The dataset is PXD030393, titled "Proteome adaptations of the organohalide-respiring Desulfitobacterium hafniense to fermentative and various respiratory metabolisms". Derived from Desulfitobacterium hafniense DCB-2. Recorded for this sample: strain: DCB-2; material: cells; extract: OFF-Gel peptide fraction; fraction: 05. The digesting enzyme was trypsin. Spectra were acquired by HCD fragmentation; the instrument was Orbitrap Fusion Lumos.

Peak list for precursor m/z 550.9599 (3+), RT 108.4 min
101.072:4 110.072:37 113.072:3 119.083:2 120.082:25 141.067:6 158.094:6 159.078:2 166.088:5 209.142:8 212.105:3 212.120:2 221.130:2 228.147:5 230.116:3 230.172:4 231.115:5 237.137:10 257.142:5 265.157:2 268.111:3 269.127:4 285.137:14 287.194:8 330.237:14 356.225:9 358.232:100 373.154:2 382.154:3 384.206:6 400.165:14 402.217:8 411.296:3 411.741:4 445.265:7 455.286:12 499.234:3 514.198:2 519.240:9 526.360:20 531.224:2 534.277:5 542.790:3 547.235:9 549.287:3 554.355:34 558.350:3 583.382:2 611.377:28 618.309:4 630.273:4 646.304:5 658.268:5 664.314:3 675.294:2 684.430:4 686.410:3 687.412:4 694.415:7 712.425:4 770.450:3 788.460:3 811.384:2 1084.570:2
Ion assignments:
m/z 166.088: y1 +F
m/z 265.157: y2 +V
m/z 402.217: y3 +H
m/z 549.287: y4 +F
m/z 664.314: y5 +D
m/z 811.384: y6 +F
m/z 287.194: b1 +[+229.1629]-G
m/z 358.232: b2 +A
m/z 455.286: b3 +P
m/z 554.355: b4 +V
m/z 611.377: b5 +G
m/z 712.425: b6 +T
m/z 384.206: y3-18
m/z 646.304: y5-18
m/z 694.415: b6-18
m/z 1084.570: b9-18
m/z 330.237: a2
m/z 526.360: a4
m/z 583.382: a5
m/z 684.430: a6
m/z 141.067: internal GT-18
m/z 159.078: internal GT
m/z 209.142: internal HV-28
m/z 212.105: internal TQ-18
m/z 230.116: internal TQ
m/z 237.137: internal HV
m/z 257.142: internal FH-28
m/z 285.137: internal FH
m/z 400.165: internal DFH
m/z 499.234: internal DFHV
m/z 547.235: internal FDFH
m/z 101.072: imm. Q
m/z 110.072: imm. H
m/z 120.082: imm. F
m/z 230.172: tag ion
Possible identities:
1) [+229.1629]-GAPVGTQFDFHVF (almost certain)
Mods: a TMT 6/10/11-plex tag on the N-terminus; Calculated mass: 1649.8405 Da; Precursor mass error: +10.5 ppm; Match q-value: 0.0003; Source protein: DegT/DnrJ/EryC1/StrS aminotransferase (Dhaf_1037, B8FZM3); Protein's organism: Desulfitobacterium hafniense; Order not shown by the fragments: none